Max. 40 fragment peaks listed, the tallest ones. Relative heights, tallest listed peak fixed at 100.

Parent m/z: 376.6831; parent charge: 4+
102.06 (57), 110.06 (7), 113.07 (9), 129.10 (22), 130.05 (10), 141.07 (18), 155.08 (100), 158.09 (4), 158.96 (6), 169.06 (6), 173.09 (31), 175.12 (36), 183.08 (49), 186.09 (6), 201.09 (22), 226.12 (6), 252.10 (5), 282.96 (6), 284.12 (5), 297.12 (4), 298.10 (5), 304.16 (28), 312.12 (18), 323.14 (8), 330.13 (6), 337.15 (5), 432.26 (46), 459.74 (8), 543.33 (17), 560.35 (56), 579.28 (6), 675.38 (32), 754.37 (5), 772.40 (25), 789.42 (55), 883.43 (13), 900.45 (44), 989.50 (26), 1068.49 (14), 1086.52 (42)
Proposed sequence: EAEANAENDKKER [99%]
Theoretical neutral mass: 1502.6961 Da
From protein: Chaperone protein DnaK (dnaK, A0AA87TFF2)
Interpreted peaks: 102.06 a1, 158.09 y1-NH3, 173.09 a2, 175.12 y1, 183.08 b2-H2O, 186.09 internal AN, 201.09 b2, 304.16 y2, 312.12 b3-H2O, 330.13 b3, 432.26 y3, 459.74 y7++, 543.33 y4-NH3, 560.35 y4, 579.28 y10-NH3++, 675.38 y5, 772.40 y6-NH3, 789.42 y6, 900.45 y7-H2O, 989.50 y8, 1086.52 y9-NH3

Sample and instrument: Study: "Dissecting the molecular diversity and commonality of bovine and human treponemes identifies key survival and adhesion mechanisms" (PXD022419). Conditions of this sample: organism: Treponema sp. T19; material: cell pellet. Proteins were digested with trypsin. Measurements were performed with Q Exactive as the instrument.